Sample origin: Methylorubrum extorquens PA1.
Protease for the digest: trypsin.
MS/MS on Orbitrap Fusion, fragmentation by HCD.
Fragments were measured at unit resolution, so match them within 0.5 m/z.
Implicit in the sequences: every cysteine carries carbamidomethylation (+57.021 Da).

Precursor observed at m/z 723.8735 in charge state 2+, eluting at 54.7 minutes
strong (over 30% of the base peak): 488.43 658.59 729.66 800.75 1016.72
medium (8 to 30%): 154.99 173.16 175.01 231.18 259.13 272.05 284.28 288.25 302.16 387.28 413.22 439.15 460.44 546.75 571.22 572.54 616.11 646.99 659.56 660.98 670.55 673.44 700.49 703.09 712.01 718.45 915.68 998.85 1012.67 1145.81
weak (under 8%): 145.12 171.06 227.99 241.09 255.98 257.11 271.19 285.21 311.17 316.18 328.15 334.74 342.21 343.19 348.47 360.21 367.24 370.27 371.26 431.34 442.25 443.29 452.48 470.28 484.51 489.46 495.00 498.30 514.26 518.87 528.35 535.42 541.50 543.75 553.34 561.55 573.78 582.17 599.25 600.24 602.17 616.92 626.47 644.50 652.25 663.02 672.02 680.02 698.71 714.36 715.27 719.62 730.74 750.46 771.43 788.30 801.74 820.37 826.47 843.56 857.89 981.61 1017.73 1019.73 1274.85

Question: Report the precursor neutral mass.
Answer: A neutral mass of 1445.732 Da follows from (m/z − 1.00728) × 2.

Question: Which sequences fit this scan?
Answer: ATEETDAAGLTVLR (99%)

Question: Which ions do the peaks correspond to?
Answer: 145.12 (a2); 173.16 (b2); 175.01 (y1); 271.19 (y2-NH3); 284.28 (b3-H2O); 288.25 (y2); 302.16 (b3); 370.27 (y3-NH3); 387.28 (y3); 413.22 (b4-H2O); 431.34 (b4); 488.43 (y4); 489.46 (y4 iso1); 514.26 (b5-H2O); 658.59 (y6); 659.56 (y6 iso1); 700.49 (b7-H2O); 718.45 (b7); 719.62 (b7 iso1); 729.66 (y7); 730.74 (y7 iso1); 771.43 (b8-H2O); 800.75 (y8); 801.74 (y8 iso1); 915.68 (y9); 1016.72 (y10); 1017.73 (y10 iso1); 1145.81 (y11); 1274.85 (y12)

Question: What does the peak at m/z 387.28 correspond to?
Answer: m/z 387.28 is y3: the last 3 residues (VLR), charge 1+.